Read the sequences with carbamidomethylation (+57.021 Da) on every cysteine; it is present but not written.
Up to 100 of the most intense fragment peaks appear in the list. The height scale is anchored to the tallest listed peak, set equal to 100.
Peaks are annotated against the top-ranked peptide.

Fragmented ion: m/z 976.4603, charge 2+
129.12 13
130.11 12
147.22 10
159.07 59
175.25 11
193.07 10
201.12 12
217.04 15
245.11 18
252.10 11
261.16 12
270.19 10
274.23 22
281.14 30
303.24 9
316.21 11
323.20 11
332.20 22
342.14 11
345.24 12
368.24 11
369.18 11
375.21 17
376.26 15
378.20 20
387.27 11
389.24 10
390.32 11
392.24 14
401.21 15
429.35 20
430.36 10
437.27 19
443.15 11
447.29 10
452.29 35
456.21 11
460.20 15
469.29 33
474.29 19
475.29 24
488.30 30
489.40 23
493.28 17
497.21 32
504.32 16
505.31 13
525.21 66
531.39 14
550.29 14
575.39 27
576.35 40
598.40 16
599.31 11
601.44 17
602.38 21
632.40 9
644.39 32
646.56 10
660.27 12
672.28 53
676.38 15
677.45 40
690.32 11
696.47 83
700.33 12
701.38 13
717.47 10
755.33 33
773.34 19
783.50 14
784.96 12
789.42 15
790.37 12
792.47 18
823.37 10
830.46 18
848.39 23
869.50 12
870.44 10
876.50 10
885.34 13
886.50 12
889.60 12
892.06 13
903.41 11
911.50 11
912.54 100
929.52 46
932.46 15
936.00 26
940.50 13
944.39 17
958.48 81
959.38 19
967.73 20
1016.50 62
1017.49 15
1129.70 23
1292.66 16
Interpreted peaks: 1016.50 -> y9, 159.07 -> imm(W), 929.52 -> y8, 452.29 -> y4-NH3, 469.29 -> y4, 1129.70 -> y10, 332.20 -> y3, 967.73 -> precursor-H2O++, 474.29 -> b4, 1292.66 -> y11, 598.40 -> y5, 1017.49 -> y9 isotope, 783.50 -> y14++, 129.12 -> y1-H2O, 660.27 -> b6, 201.12 -> b2, 369.18 -> b3-H2O, 387.27 -> b3, 456.21 -> b4-H2O, 911.50 -> y8-H2O, 823.37 -> b7, 147.22 -> y1, 876.50 -> y15++
Top hit: AEWSGEYISPYAEHGKK (very high, 99%)
Formula: C89H126N22O28 | Precursor mass error: -2.6 ppm | Intensity explained: 24% | Cleavages seen: 11 of 16 | Measured neutral mass: 1950.906 Da | Order not fixed by the main ion series: A1-E2, G5-E6, P10-A12, G15-K16

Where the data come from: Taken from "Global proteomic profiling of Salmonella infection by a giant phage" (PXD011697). The sample analysed here came from Salmonella phage SPN3US. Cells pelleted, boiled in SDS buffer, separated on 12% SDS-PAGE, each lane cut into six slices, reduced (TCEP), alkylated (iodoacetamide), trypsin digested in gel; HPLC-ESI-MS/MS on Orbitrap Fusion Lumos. Conditions of this sample: material: cells; medium: M9CA medium with glucose. Digestion protease: trypsin. MS instrument: Orbitrap Fusion Lumos. Fragment tolerance: 0.5 m/z.